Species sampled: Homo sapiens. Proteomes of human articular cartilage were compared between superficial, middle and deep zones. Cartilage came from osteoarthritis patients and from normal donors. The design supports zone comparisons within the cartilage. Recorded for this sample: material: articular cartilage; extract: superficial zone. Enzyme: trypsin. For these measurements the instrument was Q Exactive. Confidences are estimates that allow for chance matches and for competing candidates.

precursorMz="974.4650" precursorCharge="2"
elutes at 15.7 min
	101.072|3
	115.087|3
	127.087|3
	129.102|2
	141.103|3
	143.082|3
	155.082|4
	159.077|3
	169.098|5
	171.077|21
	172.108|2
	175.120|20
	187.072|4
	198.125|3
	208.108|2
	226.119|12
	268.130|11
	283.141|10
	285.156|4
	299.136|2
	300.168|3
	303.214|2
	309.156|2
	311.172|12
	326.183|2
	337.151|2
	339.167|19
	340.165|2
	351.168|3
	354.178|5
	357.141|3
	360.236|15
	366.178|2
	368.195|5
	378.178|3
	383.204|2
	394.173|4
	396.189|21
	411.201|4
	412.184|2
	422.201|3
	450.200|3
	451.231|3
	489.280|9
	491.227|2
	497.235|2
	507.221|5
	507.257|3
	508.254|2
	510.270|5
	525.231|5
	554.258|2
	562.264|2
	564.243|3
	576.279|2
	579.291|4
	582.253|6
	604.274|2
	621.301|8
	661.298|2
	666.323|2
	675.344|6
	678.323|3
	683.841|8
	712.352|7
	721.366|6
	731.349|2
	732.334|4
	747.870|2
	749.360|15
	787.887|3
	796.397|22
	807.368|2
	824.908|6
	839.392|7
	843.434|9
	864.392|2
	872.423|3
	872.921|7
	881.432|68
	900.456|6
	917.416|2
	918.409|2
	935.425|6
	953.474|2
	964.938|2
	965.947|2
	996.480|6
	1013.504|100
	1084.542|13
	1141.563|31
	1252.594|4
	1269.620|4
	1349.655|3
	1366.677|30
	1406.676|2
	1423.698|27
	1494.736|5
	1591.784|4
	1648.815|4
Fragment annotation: imm(Q) (101.072), a2 (159.077), y1 (175.120), b2 (187.072), int(AGP) (226.119), int(GPQ) (283.141), int(GPSG) (299.136), y2 (303.214), int(GPPG) (309.156), int(PGPS) (339.167), int(GPQG) (340.165), int(AGPQ) (354.178), y3 (360.236), int(PGPSG) (396.189), y4 (489.280), y10²⁺ (507.257), int(PGPSGE) (525.231), y6 (675.344), y19-H2O²⁺ (872.423), y19-NH3²⁺ (872.921), y19²⁺ (881.432), b11-H2O (917.416), b11 (935.425), prec-NH3²⁺ (965.947), y10-NH3 (996.480), y10 (1013.504)
Rank 1: GEPGSAGPQGPPGPSGEEGKR
Reliability: 80%
Competing matches: GEPGASGPQGPPGPSGEEGKR [10%]
These differ by one swap of neighbours.